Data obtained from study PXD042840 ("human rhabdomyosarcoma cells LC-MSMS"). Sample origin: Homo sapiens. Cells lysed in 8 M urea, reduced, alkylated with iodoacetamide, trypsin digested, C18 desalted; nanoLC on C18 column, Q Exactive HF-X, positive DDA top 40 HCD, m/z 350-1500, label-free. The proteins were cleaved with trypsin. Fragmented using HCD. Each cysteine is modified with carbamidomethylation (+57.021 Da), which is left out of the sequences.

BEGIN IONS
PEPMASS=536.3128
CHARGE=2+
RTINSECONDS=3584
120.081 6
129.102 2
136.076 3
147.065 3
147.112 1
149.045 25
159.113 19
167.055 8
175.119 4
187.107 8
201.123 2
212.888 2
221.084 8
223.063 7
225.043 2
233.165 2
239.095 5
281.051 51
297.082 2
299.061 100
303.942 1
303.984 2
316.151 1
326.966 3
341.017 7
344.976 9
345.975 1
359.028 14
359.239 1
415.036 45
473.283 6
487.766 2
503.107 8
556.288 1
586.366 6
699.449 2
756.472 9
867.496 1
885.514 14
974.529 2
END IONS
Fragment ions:
- y1, 175.119
- y3, 359.239
- y4, 473.283
- y5, 586.366
- y6, 699.449
- y7, 756.472
- y8, 885.514
- b2, 187.107
- b3, 316.151
- y8-H2O, 867.496
- a2, 159.113
Candidates:
- SVEGLLNALR	0.99
Mods: none | Molecular formula: C46H82N14O15 | Precursor mass error: +2.5 ppm | Explained intensity: 18% | Backbone bonds with an ion: 7 of 9